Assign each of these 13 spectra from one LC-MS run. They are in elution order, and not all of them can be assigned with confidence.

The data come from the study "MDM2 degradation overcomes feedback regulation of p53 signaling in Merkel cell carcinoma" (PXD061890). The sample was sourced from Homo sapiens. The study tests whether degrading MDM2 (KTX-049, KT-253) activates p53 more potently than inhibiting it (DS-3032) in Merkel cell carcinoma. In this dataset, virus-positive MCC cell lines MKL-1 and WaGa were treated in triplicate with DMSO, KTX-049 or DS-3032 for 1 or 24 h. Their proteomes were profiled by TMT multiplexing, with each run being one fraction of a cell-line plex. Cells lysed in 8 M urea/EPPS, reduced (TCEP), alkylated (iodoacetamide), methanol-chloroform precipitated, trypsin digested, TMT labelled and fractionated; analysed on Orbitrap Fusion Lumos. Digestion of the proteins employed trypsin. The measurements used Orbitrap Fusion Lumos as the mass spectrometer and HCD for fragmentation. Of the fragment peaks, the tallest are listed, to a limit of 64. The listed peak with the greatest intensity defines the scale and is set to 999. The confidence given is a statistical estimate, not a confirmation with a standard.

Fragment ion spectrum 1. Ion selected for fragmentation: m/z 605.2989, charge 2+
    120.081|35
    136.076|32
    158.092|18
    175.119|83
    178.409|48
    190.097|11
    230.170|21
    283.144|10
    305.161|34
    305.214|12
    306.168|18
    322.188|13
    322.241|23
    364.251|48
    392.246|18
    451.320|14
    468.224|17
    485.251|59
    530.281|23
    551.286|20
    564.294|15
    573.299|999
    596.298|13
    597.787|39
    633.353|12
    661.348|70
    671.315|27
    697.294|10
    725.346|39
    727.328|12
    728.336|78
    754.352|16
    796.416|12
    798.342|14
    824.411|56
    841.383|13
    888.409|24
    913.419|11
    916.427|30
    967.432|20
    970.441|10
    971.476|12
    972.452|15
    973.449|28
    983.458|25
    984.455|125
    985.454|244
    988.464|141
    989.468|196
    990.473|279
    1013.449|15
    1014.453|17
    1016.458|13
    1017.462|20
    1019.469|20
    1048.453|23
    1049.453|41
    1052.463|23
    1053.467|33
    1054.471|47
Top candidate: [+304.2071]-SM[+15.9949]GEYFR - 90%
Theoretical neutral mass: 1208.5820 Da; Explained intensity: 48%; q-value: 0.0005; Protein's organism: Homo sapiens
Peak labels: 573.299 is precursor-64^2 | 175.119 is y1 | 661.348 is b4-64 | 485.251 is y3 | 824.411 is b5-64 | 364.251 is a1 | 725.346 is b4 | 120.081 is imm F | 305.161 is y2-17 | 136.076 is imm Y | 671.315 is y5 | 888.409 is b5 | 1017.462 is b6-18 | 392.246 is b1 | 158.092 is y1-17 | 468.224 is y3-17 | 754.352 is y6-64 | 596.298 is b3 | 322.188 is y2 | 305.214 is intact tag | 971.476 is b6-64

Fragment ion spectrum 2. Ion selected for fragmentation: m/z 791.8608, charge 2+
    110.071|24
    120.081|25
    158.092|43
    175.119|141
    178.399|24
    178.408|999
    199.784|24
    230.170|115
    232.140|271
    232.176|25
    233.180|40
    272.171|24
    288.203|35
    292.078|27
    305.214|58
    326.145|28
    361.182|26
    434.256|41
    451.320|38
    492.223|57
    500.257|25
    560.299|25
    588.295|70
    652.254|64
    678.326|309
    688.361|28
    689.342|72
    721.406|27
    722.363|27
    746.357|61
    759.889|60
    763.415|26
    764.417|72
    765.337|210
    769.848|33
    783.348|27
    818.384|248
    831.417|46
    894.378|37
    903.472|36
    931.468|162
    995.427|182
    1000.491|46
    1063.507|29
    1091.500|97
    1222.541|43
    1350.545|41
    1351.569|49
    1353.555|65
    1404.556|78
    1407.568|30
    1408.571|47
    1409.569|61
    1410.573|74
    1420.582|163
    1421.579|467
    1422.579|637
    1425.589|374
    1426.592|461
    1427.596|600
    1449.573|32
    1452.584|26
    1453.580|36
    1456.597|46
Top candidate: [+304.2071]-N[-17.0265]GETELC[+57.0215]MEGR - 70% / something else - 30%
Peak labels: 232.140 is y2 | 818.384 is b5 | 765.337 is y6 | 995.427 is y8 | 931.468 is b6 | 175.119 is y1 | 1091.500 is b7 | 689.342 is b4 | 588.295 is b3 | 652.254 is y5 | 305.214 is intact tag | 492.223 is y4 | 1351.569 is b9 | 1222.541 is b8 | 158.092 is y1-17 | 894.378 is y7 | 903.472 is a6 | 1063.507 is a7 | 783.348 is precursor-17^2 | 361.182 is y3 | 560.299 is a3

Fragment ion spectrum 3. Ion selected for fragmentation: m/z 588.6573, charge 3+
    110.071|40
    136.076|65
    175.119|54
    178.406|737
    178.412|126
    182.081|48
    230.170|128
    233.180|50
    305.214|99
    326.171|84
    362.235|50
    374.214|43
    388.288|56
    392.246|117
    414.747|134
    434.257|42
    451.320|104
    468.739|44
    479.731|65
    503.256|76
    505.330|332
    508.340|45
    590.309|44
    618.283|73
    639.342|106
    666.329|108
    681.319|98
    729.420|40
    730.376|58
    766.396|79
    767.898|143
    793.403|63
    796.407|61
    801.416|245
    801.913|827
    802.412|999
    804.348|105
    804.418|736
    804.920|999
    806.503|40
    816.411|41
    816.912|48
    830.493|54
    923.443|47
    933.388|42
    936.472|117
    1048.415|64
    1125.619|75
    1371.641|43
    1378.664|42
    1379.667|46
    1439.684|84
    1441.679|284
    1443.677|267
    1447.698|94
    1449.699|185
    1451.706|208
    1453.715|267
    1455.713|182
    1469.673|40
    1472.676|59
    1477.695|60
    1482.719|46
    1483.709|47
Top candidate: unknown

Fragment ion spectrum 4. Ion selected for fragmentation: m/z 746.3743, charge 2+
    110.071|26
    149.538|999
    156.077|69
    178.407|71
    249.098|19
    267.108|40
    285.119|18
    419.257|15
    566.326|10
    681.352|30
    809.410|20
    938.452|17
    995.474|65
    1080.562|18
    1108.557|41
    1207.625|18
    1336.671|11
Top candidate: [+304.2071]-NFDQEGLVEH - 99%
Theoretical neutral mass: 1490.7326 Da; Explained intensity: 27%; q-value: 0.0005; Protein's organism: Homo sapiens
Peak labels: 156.077 is y1 | 995.474 is b6 | 1108.557 is b7 | 267.108 is y2-18 | 681.352 is b3 | 110.071 is imm H | 809.410 is b4 | 1207.625 is b8 | 285.119 is y2 | 1080.562 is a7 | 938.452 is b5 | 419.257 is b1 | 1336.671 is b9 | 566.326 is b2

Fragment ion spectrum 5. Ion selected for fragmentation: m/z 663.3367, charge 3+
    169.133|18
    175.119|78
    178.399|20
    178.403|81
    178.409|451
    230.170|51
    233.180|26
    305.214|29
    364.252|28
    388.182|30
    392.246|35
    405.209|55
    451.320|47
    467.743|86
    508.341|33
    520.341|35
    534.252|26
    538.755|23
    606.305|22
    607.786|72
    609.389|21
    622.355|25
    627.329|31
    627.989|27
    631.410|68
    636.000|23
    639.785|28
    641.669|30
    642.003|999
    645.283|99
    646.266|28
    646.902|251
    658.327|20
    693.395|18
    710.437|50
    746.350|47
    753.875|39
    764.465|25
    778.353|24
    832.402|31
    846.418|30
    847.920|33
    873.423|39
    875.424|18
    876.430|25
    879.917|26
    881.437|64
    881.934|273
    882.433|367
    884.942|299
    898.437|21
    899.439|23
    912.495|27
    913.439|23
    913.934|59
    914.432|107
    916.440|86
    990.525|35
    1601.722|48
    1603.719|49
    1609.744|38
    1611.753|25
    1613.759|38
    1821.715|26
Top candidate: [+304.2071]-SMVAVM[+15.9949]DSDTTGK[+304.2071] with a sodium ion in place of a proton (+21.982 Da); the site is not settled - 40% / something else - 60%
Peak labels: 642.003 is precursor-64^3 | 710.437 is y4 | 451.320 is y1 | 392.246 is b1 | 508.341 is y2 | 305.214 is intact tag | 364.252 is a1 | 912.495 is y6 | 622.355 is b3 | 609.389 is y3 | 693.395 is b4

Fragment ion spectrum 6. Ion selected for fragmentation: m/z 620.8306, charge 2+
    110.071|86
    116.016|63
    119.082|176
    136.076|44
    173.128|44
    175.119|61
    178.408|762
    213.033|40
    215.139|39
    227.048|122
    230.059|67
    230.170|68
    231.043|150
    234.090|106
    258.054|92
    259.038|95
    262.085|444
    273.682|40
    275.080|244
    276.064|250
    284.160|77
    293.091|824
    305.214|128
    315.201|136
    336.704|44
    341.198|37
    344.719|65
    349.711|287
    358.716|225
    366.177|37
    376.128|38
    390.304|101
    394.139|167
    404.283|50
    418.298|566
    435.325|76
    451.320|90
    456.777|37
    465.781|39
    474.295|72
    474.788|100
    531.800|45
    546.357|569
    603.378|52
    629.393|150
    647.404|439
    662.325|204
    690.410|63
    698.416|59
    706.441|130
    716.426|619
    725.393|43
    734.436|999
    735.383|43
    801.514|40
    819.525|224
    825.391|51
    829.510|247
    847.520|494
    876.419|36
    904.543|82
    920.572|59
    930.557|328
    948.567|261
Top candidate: [+304.2071]-LQTSLTC[+57.0215]N - 99%
Theoretical neutral mass: 1239.6454 Da; Explained intensity: 65%; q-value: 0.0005; Protein's organism: Homo sapiens
Peak labels: 734.436 is b4 | 293.091 is y2 | 716.426 is b4-18 | 546.357 is b2 | 418.298 is b1 | 847.520 is b5 | 262.085 is TC[+57.0215] internal | 647.404 is b3 | 930.557 is b6-18 | 948.567 is b6 | 276.064 is y2-17 | 829.510 is b5-18 | 275.080 is y2-18 | 819.525 is a5 | 394.139 is y3 | 629.393 is b3-18 | 706.441 is a4 | 305.214 is intact tag | 234.090 is TC[+57.0215]-28 internal | 390.304 is a1 | 920.572 is a6 | 215.139 is LT internal | 376.128 is y3-18

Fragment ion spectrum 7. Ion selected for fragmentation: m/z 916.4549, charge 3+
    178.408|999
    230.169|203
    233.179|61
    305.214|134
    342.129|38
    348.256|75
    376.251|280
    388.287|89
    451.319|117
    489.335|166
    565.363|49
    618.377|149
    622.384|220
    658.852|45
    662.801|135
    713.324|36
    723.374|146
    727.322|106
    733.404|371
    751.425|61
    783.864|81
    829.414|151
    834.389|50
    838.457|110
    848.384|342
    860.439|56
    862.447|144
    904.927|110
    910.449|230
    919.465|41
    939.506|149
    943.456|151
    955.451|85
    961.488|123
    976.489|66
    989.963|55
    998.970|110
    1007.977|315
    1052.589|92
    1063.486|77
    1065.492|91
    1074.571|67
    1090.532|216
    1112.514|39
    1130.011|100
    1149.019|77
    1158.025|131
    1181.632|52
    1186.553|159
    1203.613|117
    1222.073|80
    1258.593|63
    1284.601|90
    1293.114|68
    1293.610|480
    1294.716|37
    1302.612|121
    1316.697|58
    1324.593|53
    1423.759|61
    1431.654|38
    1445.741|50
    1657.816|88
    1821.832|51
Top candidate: unknown

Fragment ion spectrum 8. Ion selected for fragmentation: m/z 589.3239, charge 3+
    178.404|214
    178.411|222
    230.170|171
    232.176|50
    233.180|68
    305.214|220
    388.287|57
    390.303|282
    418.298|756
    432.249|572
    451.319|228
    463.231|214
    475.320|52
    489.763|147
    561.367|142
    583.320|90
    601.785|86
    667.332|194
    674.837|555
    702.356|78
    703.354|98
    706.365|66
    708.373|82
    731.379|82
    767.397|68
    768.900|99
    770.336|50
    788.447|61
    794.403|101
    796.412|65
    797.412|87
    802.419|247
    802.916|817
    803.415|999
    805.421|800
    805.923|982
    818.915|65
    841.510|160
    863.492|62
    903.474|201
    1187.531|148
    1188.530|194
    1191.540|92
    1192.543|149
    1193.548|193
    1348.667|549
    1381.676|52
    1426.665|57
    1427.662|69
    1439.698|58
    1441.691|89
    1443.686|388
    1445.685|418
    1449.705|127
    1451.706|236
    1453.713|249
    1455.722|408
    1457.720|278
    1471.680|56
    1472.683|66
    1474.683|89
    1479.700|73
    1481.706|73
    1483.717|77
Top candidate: no peptide assigned

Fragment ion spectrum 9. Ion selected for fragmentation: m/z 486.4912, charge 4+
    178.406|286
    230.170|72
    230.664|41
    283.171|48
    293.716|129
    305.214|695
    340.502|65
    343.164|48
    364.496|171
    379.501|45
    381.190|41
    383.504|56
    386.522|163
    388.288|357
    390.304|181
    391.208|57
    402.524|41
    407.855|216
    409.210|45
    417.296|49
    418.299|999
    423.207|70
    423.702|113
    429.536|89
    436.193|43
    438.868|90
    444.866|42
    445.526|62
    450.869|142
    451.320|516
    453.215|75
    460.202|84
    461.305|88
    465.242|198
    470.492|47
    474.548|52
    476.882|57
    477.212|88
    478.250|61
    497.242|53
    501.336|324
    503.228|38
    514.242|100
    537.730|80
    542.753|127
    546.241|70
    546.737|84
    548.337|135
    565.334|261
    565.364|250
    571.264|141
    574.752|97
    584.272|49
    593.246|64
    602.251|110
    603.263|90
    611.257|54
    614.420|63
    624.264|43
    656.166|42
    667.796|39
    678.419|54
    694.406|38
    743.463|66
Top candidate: [+304.2071]-LM[+15.9949]IEMDGTENK[+304.2071] + a calcium ion in place of two protons (+37.947 Da) (site open) - 90%
Protein's organism: Homo sapiens
Peak labels: 418.299 is b1 | 305.214 is intact tag | 451.320 is y1 | 501.336 is b2-64 | 565.334 is b2 | 565.364 is y2 | 390.304 is a1 | 548.337 is y2-17 | 743.463 is b4-64 | 614.420 is b3-64 | 678.419 is b3 | 470.492 is precursor-64^4 | 624.264 is y8-18^2 | 694.406 is y3 | 503.228 is y6^2

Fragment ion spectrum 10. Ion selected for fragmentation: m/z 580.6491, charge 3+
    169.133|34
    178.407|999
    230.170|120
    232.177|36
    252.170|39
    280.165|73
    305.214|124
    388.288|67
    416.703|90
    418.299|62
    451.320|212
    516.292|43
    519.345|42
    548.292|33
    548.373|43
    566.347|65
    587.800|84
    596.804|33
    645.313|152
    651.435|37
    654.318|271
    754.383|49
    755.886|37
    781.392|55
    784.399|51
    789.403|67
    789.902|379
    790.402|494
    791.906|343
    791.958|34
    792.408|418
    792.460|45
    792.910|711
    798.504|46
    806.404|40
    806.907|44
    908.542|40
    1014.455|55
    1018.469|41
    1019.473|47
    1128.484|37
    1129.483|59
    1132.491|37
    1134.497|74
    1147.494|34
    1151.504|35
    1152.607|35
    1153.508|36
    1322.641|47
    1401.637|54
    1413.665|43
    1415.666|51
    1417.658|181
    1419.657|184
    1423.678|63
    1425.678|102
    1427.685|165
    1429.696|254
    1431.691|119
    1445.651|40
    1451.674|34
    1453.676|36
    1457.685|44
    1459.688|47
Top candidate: [+304.2071]-LTFLEEDDK[+304.2071] + a sodium ion in place of a proton (+21.982 Da) (site open) - 40% / something else - 60%
Peak labels: 451.320 is y1 | 305.214 is intact tag | 416.703 is y4^2 | 566.347 is y2 | 418.299 is b1 | 1322.641 is y8 | 519.345 is b2 | 908.542 is b5

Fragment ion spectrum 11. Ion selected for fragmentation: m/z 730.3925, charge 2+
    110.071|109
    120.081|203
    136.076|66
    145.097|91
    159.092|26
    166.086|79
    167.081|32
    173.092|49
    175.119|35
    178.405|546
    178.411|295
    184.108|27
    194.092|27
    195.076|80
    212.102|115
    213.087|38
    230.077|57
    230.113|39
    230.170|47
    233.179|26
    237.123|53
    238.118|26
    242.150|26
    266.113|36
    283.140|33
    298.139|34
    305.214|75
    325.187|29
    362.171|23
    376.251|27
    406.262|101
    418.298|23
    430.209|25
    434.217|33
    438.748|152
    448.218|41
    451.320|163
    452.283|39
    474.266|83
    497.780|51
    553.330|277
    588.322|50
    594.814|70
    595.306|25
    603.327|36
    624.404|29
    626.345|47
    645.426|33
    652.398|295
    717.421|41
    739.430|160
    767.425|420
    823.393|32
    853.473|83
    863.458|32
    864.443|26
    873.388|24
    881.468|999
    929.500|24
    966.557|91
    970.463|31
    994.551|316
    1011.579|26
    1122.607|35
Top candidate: [+304.2071]-TFVDNIQTAF - 99%
Theoretical neutral mass: 1458.7679 Da; Explained intensity: 59%; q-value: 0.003; Protein's organism: Homo sapiens
Peak labels: 881.468 is b5 | 767.425 is b4 | 994.551 is b6 | 652.398 is b3 | 553.330 is b2 | 120.081 is imm F | 739.430 is a4 | 212.102 is QT-18 internal | 406.262 is b1 | 966.557 is a6 | 145.097 is TA-28 internal | 853.473 is a5 | 166.086 is y1 | 305.214 is intact tag | 230.077 is DN internal | 237.123 is y2 | 173.092 is TA internal | 448.218 is y4-18 | 230.113 is QT internal | 1122.607 is b7 | 863.458 is b5-18 | 624.404 is a3 | 864.443 is b5-17 | 242.150 is IQ internal | 362.171 is FVD internal

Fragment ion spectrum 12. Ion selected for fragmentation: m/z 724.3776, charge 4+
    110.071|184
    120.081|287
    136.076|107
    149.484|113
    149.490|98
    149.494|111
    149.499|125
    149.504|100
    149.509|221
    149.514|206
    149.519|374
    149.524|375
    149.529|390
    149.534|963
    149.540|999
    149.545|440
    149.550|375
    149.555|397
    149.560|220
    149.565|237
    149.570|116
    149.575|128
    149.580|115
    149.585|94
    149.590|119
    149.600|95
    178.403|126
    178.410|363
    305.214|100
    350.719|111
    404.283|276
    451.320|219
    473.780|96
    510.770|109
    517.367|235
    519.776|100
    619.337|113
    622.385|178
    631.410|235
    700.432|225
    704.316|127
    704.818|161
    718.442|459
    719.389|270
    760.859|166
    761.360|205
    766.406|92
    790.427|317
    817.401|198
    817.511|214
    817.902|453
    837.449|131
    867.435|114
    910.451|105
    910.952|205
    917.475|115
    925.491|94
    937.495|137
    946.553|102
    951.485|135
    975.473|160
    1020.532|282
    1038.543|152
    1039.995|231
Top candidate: [+304.2071]-VINSVEESVLLYC[+57.0215]HSSEGNK[+304.2071] + a sodium ion in place of a proton (+21.982 Da) (site open) - 90%
Protein's organism: Homo sapiens
Peak labels: 718.442 is b4 | 404.283 is b1 | 631.410 is b3 | 517.367 is b2 | 700.432 is b4-18 | 451.320 is y1 | 817.511 is b5 | 910.952 is y13^2 M+1 | 761.360 is y10^2 M+1 | 817.401 is y11^2 | 110.071 is imm H | 622.385 is y3 | 760.859 is y10^2 | 704.818 is y9^2 M+1 | 704.316 is y9^2 | 136.076 is imm Y | 910.451 is y13^2 | 946.553 is b6 | 305.214 is intact tag

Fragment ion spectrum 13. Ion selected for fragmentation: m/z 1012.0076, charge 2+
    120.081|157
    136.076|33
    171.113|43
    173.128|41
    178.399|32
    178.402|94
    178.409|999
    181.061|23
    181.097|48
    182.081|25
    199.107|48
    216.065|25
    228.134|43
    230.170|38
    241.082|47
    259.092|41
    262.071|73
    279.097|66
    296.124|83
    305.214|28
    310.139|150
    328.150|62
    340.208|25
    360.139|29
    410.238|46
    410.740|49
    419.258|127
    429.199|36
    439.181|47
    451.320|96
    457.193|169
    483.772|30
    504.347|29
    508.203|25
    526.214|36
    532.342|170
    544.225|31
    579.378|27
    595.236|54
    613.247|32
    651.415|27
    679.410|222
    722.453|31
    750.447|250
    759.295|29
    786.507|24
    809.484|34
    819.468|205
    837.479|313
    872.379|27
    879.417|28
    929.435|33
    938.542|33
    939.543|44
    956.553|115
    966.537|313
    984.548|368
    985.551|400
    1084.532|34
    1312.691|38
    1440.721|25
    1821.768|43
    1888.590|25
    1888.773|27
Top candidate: [+304.2071]-NLFASFPTEESSINY - 99%
Theoretical neutral mass: 2021.9907 Da; Explained intensity: 63%; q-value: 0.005; Protein's organism: Homo sapiens
Peak labels: 985.551 is b6 M+1 | 984.548 is b6 | 837.479 is b5 | 966.537 is b6-18 | 750.447 is b4 | 679.410 is b3 | 819.468 is b5-18 | 532.342 is b2 | 457.193 is PTEE internal | 120.081 is imm F | 310.139 is PTE-18 internal | 419.258 is b1 | 956.553 is a6 | 296.124 is y2 | 279.097 is y2-17 | 328.150 is PTE internal | 181.097 is PT-18 internal | 199.107 is PT internal | 241.082 is EE-18 internal | 171.113 is PT-28 internal | 228.134 is IN internal | 259.092 is EE internal | 809.484 is a5 | 136.076 is imm Y | 544.225 is PTEES internal | 722.453 is a4 | 360.139 is TEE internal | 504.347 is a2 | 305.214 is intact tag | 651.415 is a3 | 182.081 is y1 | 1440.721 is b10